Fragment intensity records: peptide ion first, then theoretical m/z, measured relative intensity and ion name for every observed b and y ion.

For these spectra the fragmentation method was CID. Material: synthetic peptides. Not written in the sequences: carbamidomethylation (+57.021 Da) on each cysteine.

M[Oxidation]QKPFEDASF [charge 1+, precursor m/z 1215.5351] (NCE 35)
(404.196, 7) b3+
(648.317, 6) b5+
(715.293, 2) y6+
(777.360, 14) b6+
(812.346, 100) y7+
(892.387, 28) b7+
(940.441, 35) y8+
(963.424, 17) b8+
(1050.456, 21) b9+
(1068.500, 2) y9+

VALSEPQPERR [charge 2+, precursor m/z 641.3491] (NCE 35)
(284.197, 7) b3+
(331.220, 48) y2+
(343.191, 5) y5++
(371.229, 1) b4+
(391.717, 100) y6++
(456.238, 5) y7++
(460.263, 2) y3+
(500.271, 10) b5+
(554.293, 1) b10++
(556.296, 16) y9++
(557.315, 27) y4+
(591.815, 9) y10++
(597.324, 12) b6+
(685.374, 3) y5+
(725.383, 8) b7+
(782.427, 34) y6+
(822.436, 1) b8+
(911.469, 1) y7+
(951.478, 23) b9+
(998.501, 5) y8+
(1107.579, 27) b10+

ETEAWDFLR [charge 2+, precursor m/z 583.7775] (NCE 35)
(175.119, 4) y1+
(231.098, 2) b2+
(288.203, 10) y2+
(360.140, 2) b3+
(368.692, 3) y5++
(431.177, 3) b4+
(435.271, 18) y3+
(468.732, 3) y7++
(550.298, 100) y4+
(617.257, 4) b5+
(732.284, 1) b6+
(736.378, 56) y5+
(807.415, 17) y6+
(936.457, 9) y7+
(992.436, 2) b8+

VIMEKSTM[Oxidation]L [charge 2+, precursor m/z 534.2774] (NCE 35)
(213.160, 28) b2+
(279.137, 3) y2+
(344.200, 3) b3+
(362.681, 1) y6++
(380.185, 2) y3+
(428.201, 19) y7++
(467.217, 4) y4+
(468.730, 26) b8++
(473.243, 5) b4+
(484.743, 5) y8++
(595.312, 8) y5+
(601.338, 3) b5+
(688.370, 2) b6+
(724.355, 19) y6+
(789.417, 4) b7+
(855.395, 100) y7+
(936.453, 5) b8+
(968.479, 1) y8+

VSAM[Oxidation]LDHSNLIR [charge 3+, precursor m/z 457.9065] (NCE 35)
(175.119, 2) y1+
(187.108, 9) b2+
(288.203, 3) y2+
(370.214, 10) y6++
(385.679, 9) b7++
(401.287, 5) y3+
(405.180, 2) b4+
(427.728, 5) y7++
(429.195, 5) b8++
(484.270, 10) y8++
(486.216, 1) b9++
(515.330, 6) y4+
(518.264, 1) b5+
(542.758, 3) b10++
(557.787, 27) y9++
(593.306, 67) y10++
(602.362, 9) y5+
(633.291, 8) b6+
(636.822, 100) y11++
(739.421, 2) y6+
(854.448, 1) y7+

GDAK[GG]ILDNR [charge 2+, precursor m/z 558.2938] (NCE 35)
(175.119, 4) y1+
(244.093, 7) b3+
(289.162, 100) y2+
(300.161, 1) b5++
(315.682, 2) y5++
(356.703, 5) b6++
(404.189, 64) y3+
(414.217, 2) b7++
(436.751, 41) y6++
(471.238, 4) b8++
(472.270, 66) y7++
(486.231, 45) b4+
(517.273, 97) y4+
(529.783, 23) y8++
(599.315, 55) b5+
(630.357, 87) y5+
(712.399, 55) b6+
(827.426, 66) b7+
(872.495, 6) y6+
(941.469, 6) b8+

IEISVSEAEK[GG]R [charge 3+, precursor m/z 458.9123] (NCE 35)
(175.119, 1) y1+
(243.134, 20) b2+
(309.172, 4) y4++
(356.218, 3) b3+
(417.257, 10) y2+
(443.250, 1) b4+
(466.743, 2) y7++
(510.259, 15) y8++
(542.318, 2) b5+
(546.299, 6) y3+
(566.801, 100) y9++
(617.337, 6) y4+
(631.323, 20) y10++
(746.379, 1) y5+
(758.393, 1) b7+
(833.411, 3) y6+

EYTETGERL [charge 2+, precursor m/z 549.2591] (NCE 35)
(288.203, 23) y2+
(293.113, 8) b2+
(394.161, 15) b3+
(403.206, 19) y7++
(417.246, 10) y3+
(474.267, 100) y4+
(483.712, 25) b8++
(484.738, 10) y8++
(523.203, 4) b4+
(575.315, 82) y5+
(624.251, 4) b5+
(704.357, 23) y6+
(805.405, 26) y7+
(810.315, 1) b7+
(966.416, 1) b8+

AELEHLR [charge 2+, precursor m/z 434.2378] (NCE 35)
(175.119, 6) y1+
(201.087, 41) b2+
(288.203, 14) y2+
(314.171, 10) b3+
(334.198, 87) y5++
(347.182, 1) b6++
(398.719, 20) y6++
(425.262, 100) y3+
(443.214, 2) b4+
(554.305, 43) y4+
(580.273, 7) b5+
(667.389, 62) y5+
(693.357, 7) b6+

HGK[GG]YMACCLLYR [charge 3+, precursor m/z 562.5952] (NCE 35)
(175.119, 9) y1+
(195.088, 3) b2+
(219.116, 3) b3++
(226.137, 3) y3++
(282.679, 2) y4++
(300.648, 8) b4++
(338.182, 38) y2+
(362.694, 12) y5++
(366.168, 15) b5++
(401.687, 23) b6++
(437.226, 8) b3+
(442.710, 47) y6++
(451.266, 77) y3+
(478.228, 31) y7++
(481.702, 47) b7++
(543.748, 100) y8++
(564.350, 2) y4+
(600.289, 19) b4+
(618.260, 38) b9++
(625.280, 7) y9++
(674.802, 30) b10++
(724.381, 74) y5+
(731.329, 25) b5+
(746.349, 11) y10++
(756.333, 17) b11++
(774.860, 14) y11++
(802.366, 40) b6+
(884.412, 42) y6+
(955.449, 21) y7+
(962.397, 9) b7+
(1086.489, 2) y8+
(1122.428, 1) b8+

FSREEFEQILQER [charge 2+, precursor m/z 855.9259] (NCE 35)
(304.162, 6) y2+
(391.209, 19) b3+
(398.685, 10) b6++
(432.220, 16) y3+
(520.251, 15) b4+
(527.235, 10) b8++
(545.304, 40) y4+
(583.777, 5) b9++
(596.304, 2) y9++
(640.320, 3) b10++
(649.294, 53) b5+
(658.388, 27) y5+
(738.876, 27) y11++
(768.870, 15) b12++
(782.392, 18) y12++
(786.447, 89) y6+
(796.362, 15) b6+
(915.489, 34) y7+
(925.405, 69) b7+
(1053.464, 35) b8+
(1062.558, 100) y8+
(1166.548, 44) b9+
(1191.600, 35) y9+
(1279.632, 37) b10+
(1320.643, 48) y10+
(1407.690, 16) b11+
(1536.733, 50) b12+

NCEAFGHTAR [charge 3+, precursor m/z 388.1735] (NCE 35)
(242.635, 3) y4++
(246.156, 2) y2+
(271.146, 12) y5++
(275.081, 24) b2+
(344.680, 33) y6++
(380.198, 86) y7++
(404.123, 3) b3+
(408.658, 3) b7++
(444.720, 100) y8++
(475.161, 3) b4+
(484.263, 9) y4+
(524.735, 24) y9++
(541.284, 3) y5+
(688.353, 1) y6+

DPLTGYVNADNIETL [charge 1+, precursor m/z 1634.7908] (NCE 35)
(589.319, 4) y5+
(647.304, 19) b6+
(704.346, 8) y6+
(746.372, 62) b7+
(860.415, 23) b8+
(889.426, 35) y8+
(931.452, 69) b9+
(988.495, 15) y9+
(1046.479, 38) b10+
(1160.522, 27) b11+
(1208.579, 15) y11+
(1273.606, 100) b12+
(1309.627, 8) y12+
(1402.649, 35) b13+
(1422.711, 8) y13+
(1503.696, 27) b14+
(1519.764, 4) y14+

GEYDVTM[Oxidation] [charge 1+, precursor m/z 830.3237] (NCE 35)
(267.101, 28) y2+
(350.135, 5) b3+
(366.169, 9) y3+
(465.162, 11) b4+
(481.196, 12) y4+
(564.230, 100) b5+
(644.260, 32) y5+
(665.278, 70) b6+